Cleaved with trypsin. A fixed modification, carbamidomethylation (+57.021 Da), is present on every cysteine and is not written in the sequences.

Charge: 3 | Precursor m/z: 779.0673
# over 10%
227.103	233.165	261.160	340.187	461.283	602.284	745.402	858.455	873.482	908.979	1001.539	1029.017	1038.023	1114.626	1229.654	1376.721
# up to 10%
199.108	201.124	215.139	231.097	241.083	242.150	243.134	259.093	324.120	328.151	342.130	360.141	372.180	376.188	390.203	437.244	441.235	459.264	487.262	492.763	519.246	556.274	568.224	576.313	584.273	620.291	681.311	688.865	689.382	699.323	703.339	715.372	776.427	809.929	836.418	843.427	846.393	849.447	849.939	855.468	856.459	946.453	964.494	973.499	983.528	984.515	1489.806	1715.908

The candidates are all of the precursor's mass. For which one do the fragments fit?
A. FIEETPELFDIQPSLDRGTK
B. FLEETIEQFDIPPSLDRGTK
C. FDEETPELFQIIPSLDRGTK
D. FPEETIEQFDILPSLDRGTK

A fits best.

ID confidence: very strong
Fragment matches:
199.108 → internal-TP
201.124 → internal-SL
215.139 → internal-IE-CO
227.103 → internal-PE
231.097 → internal-ET
233.165 → a2
241.083 → internal-EE-H2O
242.150 → internal-IQ
243.134 → internal-IE
259.093 → internal-EE
261.160 → b2
328.151 → internal-ETP
340.187 → internal-PEL
342.130 → internal-EET-H2O
360.141 → internal-EET
372.180 → internal-IEE
376.188 → internal-LFD
390.203 → b3
437.244 → y8 2+
441.235 → internal-TPEL
461.283 → y4
492.763 → y9-NH3 2+
519.246 → b4
576.313 → y5
602.284 → b5-H2O
620.291 → b5
688.865 → y12 2+
715.372 → internal-PELFDI
745.402 → y13 2+
776.427 → y7
809.929 → y14 2+
846.393 → b7
849.447 → y15-H2O 2+
849.939 → y15-NH3 2+
855.468 → y8-H2O
856.459 → y8-NH3
858.455 → y15 2+
873.482 → y8
908.979 → y16 2+
964.494 → y17-H2O 2+
973.499 → y17 2+
983.528 → y9-H2O
984.515 → y9-NH3
1001.539 → y9
1029.017 → y18-H2O 2+
1038.023 → y18 2+
1114.626 → y10
1229.654 → y11
1376.721 → y12
1489.806 → y13
1715.908 → y15